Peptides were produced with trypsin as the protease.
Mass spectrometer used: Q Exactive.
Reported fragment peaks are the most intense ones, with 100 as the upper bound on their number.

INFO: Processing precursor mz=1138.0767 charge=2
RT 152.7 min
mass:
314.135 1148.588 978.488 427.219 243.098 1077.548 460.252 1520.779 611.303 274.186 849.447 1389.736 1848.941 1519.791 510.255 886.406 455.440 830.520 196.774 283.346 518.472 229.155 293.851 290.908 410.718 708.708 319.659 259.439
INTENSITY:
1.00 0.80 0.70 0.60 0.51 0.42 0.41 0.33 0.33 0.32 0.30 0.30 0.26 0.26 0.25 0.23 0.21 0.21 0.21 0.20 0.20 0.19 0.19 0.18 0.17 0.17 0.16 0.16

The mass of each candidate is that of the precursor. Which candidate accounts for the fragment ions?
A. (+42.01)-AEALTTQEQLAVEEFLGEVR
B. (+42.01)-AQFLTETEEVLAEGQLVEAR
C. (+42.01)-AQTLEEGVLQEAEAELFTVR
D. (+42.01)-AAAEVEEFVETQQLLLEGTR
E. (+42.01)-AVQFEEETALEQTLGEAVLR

A ((+42.01)-AEALTTQEQLAVEEFLGEVR). Ion matches (b and y): 12 for A, 0 for B, 1 for C, 0 for D and 0 for E.

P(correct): 0.99
Peak labels:
| m/z | ion |
|---|---|
| 274.186 | y2 |
| 460.252 | y4 |
| 849.447 | y7 |
| 978.488 | y8 |
| 1077.548 | y9 |
| 1148.588 | y10 |
| 1389.736 | y12 |
| 1848.941 | y16 |
| 243.098 | b2 |
| 314.135 | b3 |
| 427.219 | b4 |
| 886.406 | b8 |
| 510.255 | b5-H2O |
| 611.303 | b6-H2O |